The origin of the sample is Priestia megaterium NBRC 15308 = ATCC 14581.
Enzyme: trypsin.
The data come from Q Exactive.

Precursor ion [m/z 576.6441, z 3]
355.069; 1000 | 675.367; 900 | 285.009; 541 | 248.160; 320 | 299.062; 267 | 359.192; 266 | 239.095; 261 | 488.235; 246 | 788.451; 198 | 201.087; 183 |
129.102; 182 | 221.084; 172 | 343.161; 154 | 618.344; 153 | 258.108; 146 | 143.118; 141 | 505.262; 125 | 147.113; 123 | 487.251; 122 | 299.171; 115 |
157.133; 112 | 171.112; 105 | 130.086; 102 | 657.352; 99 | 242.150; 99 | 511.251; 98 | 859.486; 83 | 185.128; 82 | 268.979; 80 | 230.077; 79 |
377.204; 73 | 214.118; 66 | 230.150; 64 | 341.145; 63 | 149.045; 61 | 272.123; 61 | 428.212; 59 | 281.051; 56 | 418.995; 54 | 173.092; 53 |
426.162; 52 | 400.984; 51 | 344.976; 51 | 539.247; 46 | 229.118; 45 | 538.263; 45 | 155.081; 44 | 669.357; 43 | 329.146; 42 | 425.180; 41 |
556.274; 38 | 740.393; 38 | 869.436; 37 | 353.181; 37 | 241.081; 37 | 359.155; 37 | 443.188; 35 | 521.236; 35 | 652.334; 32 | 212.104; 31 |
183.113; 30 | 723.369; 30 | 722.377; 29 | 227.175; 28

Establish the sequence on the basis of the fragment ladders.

Taking the precursor at m/z 576.6441 with its charge of 3+, we get a neutral mass of 1726.910 Da.

y series from the C-terminal end, starting value H2O + H+ (19.018):
y1 147.113: +128.095 = K
y2 248.160: +101.047 = T
y3 377.204: +129.044 = E
y4 505.262: +128.058 = Q
y5 618.344: +113.082 = L/I
y6 675.367: +57.023 = G
y7 788.451: +113.084 = L/I
y8 859.486: +71.035 = A
Beyond the last y ion, up to the whole peptide (MH+): 868.43 = a stretch of undetermined residues

b ladder as read from the N-terminus, with a proton (1.007) as the base:
b ion 214.118: +213.111 = tentatively G + R, or N + V, order unknown
b ion 443.188: +229.070 = tentatively D + N, order unknown
b ion 556.274: +113.086 = L/I
b ion 669.357: +113.083 = L/I
b ion 740.393: +71.036 = A
b ion 869.436: +129.043 = E

Result: [213.111 Da][229.070 Da]LLAEALGLQETK, incomplete where a mass is shown. Each L may be isoleucine.

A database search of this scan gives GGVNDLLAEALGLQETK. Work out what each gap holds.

213.111: GGV, 213.111 by calculation
229.070: ND, 229.070 by calculation
The whole peptide comes to 1726.910 Da, against 1726.910 measured.

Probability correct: 0.99
Assigned peaks: y6 675.367; y2 248.160; y3-H2O 359.192; y4-NH3 488.235; y7 788.451; internal AE 201.087; y1-H2O 129.102; internal NDL 343.161; y5 618.344; internal QE 258.108; internal LG-CO 143.118; y4 505.262; y1 147.113; y4-H2O 487.251; internal GLQ 299.171; internal LA-CO 157.133; internal LG 171.112; y1-NH3 130.086; y6-H2O 657.352; internal LQ 242.150; y8 859.486; internal LA 185.128; internal ND 230.077; y3 377.204; b3 214.118; y2-H2O 230.150; internal QET-H2O 341.145; internal AEA 272.123; internal GLQE 428.212; internal AE-CO 173.092; b5-NH3 426.162; b6-NH3 539.247; internal DL 229.118; b6-H2O 538.263; b7 669.357; internal VND 329.146; b5-H2O 425.180; b6 556.274; b8 740.393; b9 869.436; internal QET 359.155; b5 443.188; b7-NH3 652.334; b8-NH3 723.369; b8-H2O 722.377; internal LL 227.175